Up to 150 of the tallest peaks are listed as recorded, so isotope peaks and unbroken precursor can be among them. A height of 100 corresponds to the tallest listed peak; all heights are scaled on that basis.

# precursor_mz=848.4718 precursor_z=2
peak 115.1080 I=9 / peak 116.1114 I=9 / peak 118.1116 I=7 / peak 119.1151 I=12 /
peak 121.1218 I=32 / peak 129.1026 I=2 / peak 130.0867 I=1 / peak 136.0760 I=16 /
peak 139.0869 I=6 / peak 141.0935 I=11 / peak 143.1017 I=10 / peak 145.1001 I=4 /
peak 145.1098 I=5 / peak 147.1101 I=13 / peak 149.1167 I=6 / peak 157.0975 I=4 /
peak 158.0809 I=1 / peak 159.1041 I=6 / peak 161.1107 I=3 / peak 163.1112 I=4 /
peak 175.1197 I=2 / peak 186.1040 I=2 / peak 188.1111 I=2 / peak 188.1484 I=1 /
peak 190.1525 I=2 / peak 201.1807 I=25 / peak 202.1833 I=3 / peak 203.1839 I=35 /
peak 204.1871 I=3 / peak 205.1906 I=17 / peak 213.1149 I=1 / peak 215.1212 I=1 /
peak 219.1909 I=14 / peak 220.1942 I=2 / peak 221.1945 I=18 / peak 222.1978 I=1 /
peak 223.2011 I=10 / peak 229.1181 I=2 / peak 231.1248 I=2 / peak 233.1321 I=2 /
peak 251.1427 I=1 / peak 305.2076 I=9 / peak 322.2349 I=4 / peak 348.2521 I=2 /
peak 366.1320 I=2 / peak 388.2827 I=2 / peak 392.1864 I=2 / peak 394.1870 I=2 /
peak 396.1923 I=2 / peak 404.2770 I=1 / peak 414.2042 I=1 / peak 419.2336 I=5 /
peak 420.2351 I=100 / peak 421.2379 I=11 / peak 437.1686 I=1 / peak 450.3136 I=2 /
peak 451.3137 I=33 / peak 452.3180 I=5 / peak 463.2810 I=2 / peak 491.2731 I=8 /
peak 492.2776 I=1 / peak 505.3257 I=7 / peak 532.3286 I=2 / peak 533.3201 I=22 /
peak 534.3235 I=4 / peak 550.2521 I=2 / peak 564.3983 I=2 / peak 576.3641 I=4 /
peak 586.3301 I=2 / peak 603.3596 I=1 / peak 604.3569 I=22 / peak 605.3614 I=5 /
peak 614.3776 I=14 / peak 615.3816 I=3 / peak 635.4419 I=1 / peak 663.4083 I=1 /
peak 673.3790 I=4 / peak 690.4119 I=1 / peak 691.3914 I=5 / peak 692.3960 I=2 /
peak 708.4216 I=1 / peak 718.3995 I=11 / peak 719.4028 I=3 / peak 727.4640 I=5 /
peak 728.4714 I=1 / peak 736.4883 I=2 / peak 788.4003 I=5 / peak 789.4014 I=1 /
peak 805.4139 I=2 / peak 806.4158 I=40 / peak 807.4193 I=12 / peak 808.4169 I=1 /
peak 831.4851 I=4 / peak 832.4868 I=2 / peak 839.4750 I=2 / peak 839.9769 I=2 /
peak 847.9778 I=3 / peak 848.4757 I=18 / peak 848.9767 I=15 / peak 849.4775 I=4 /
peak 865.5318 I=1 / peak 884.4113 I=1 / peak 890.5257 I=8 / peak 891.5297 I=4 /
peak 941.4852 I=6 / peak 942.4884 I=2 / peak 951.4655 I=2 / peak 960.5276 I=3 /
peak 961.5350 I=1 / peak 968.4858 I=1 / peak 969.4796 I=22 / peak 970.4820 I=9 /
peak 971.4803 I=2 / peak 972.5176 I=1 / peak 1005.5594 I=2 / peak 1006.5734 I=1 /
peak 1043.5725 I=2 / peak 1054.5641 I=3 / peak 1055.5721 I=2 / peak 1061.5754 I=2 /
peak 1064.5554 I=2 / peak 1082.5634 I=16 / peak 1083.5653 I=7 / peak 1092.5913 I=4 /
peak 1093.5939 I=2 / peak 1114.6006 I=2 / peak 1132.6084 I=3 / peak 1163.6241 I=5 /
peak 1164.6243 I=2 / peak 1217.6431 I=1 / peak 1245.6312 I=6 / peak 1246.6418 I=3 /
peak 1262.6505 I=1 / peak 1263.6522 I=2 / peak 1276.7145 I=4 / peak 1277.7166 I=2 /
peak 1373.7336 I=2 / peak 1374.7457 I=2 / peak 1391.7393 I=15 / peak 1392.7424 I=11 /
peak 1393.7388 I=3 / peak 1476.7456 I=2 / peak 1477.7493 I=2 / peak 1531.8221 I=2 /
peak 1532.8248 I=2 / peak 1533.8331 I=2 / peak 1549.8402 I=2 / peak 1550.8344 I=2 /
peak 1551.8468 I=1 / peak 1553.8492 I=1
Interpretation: (+304.21)-DIASDYLYK(+304.21)
Assignment confidence: very strong, 99%
PTMs: an iTRAQ 8-plex tag on the N-terminus and an iTRAQ 8-plex tag on K9
Molecular formula: C64[13C]14H122N16[15N]2O23
Mass error: -3.0 ppm
Intensity explained: 59%
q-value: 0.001
Measured neutral mass: 1694.929 Da
Peak annotations: 115.1080 reporter ion | 116.1114 reporter ion | 118.1116 reporter ion | 119.1151 reporter ion | 121.1218 reporter ion | 136.0760 imm. Y | 420.2351 b1 | 421.2379 b1 M+1 | 437.1686 ASDY internal | 451.3137 y1 | 452.3180 y1 M+1 | 505.3257 a2 | 533.3201 b2 | 534.3235 b2 M+1 | 576.3641 a3 | 604.3569 b3 | 605.3614 b3 M+1 | 614.3776 y2 | 615.3816 y2 M+1 | 673.3790 b4-H2O | 691.3914 b4 | 692.3960 b4 M+1 | 727.4640 y3 | 728.4714 y3 M+1 | 788.4003 b5-H2O | 789.4014 b5-H2O M+1 | 806.4158 b5 | 807.4193 b5 M+1 | 808.4169 b5 M+2 | 839.4750 p-H2O++ | 839.9769 p-H2O++ M+1 | 848.4757 p++ | 848.9767 p++ M+1 | 849.4775 p++ M+2 | 890.5257 y4 | 891.5297 y4 M+1 | 941.4852 a6 | 942.4884 a6 M+1 | 951.4655 b6-H2O | 969.4796 b6 | 970.4820 b6 M+1 | 971.4803 b6 M+2 | 1005.5594 y5 | 1054.5641 a7 | 1055.5721 a7 M+1 | 1064.5554 b7-H2O | 1082.5634 b7 | 1083.5653 b7 M+1 | 1092.5913 y6 | 1093.5939 y6 M+1 | 1163.6241 y7 | 1164.6243 y7 M+1 | 1245.6312 b8 | 1246.6418 b8 M+1 | 1276.7145 y8 | 1277.7166 y8 M+1

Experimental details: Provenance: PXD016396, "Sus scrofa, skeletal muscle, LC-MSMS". The sample material stems from Sus scrofa domesticus. The sample: run type: fraction series; strain: Duroc x Landrace x Large White crossbred; material: longissimus dorsi skeletal muscle; multiplexed diets: control (1.31% lysine), lysine deficiency (0.83% lysine), lysine rescue, pooled reference; fraction: 12. Digestion enzyme: trypsin. The mass spectrometer used was Orbitrap Fusion, with HCD as the fragmentation method.